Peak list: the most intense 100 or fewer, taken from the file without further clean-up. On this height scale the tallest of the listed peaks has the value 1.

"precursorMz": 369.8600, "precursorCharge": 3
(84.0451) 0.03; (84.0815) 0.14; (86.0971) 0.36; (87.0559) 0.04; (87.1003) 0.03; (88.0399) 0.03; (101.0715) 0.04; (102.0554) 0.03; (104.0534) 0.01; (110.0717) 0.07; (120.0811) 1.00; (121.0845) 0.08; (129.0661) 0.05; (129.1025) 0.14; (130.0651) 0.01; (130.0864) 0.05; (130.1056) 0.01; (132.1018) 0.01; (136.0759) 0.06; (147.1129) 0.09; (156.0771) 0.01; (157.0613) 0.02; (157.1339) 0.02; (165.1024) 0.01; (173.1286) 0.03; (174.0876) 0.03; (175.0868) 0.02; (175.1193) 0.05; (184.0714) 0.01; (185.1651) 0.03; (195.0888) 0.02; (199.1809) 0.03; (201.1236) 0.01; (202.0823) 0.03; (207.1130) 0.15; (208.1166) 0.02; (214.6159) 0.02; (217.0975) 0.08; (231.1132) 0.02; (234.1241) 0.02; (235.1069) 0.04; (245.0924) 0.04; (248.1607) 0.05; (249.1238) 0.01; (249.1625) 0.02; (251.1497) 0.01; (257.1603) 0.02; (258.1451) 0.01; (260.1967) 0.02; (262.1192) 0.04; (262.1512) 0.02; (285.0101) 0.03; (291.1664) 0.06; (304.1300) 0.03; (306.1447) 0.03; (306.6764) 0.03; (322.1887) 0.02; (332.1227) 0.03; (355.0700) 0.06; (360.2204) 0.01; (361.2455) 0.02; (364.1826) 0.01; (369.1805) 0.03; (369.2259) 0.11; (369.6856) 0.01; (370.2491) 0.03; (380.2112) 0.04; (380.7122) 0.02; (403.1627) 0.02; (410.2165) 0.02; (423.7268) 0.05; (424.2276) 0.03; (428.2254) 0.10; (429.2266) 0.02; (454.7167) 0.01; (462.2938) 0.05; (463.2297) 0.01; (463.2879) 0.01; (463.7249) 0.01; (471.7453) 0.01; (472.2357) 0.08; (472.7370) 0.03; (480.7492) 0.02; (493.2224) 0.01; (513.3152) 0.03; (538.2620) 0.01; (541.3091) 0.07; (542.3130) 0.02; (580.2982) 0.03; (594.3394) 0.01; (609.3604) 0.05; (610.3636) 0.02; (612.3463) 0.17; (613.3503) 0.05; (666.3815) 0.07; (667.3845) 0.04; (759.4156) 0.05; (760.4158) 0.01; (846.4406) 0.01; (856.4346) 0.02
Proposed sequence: FNSFAIHGSK
Confidence: 0.99
Modified residues: none | Chemical formula: C51H74N14O14 | Calculated mass: 1106.5509 Da | From protein: UPF0462 protein C4orf33 (C4orf33, Q8N1A6) | Protein positions: 132-141 | Protein's organism: Homo sapiens | Observed mass: 1106.558 Da
Labelled peaks: 147.11 is y1, 291.17 is y3, 428.23 is y4, 214.62 is y4^2, 541.31 is y5, 612.35 is y6, 306.68 is y6^2, 759.42 is y7, 380.21 is y7^2, 846.44 is y8, 423.73 is y8^2, 480.75 is y9^2, 262.12 is b2, 129.10 is y1-H2O, 130.09 is y1-NH3, 410.22 is y4-H2O, 262.15 is y5-H2O^2, 594.34 is y6-H2O, 471.75 is y9-H2O^2, 472.24 is y9-NH3^2, 245.09 is b2-NH3, 332.12 is b3-NH3, 234.12 is a2, 364.18 is parent-NH3^3, 174.09 is int(NS-CO), 184.07 is int(NS-H2O), 195.09 is int(HG), 202.08 is int(NS), 207.11 is int(SF-CO), 217.10 is int(SF-H2O), 235.11 is int(SF), 251.15 is int(IH), 306.14 is int(SFA), 322.19 is int(AIH), 84.08 is Imm-K-NH3, 86.10 is Imm-L/I, 87.06 is Imm-N, 110.07 is Imm-H, 120.08 is Imm-F, 87.10 is Imm-L/I M+1, 121.08 is Imm-F M+1, 130.11 is y1-H2O M+1, 208.12 is int(SF-CO) M+1, 380.71 is y7^2 M+1, 424.23 is y8^2 M+1, 429.23 is y4 M+1, 472.74 is y9-NH3^2 M+1, 542.31 is y5 M+1, 613.35 is y6 M+1, 760.42 is y7 M+1

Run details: organism=Homo sapiens. Recorded for this sample: material: glioblastoma cell line cells. Ion dissociation was performed by HCD.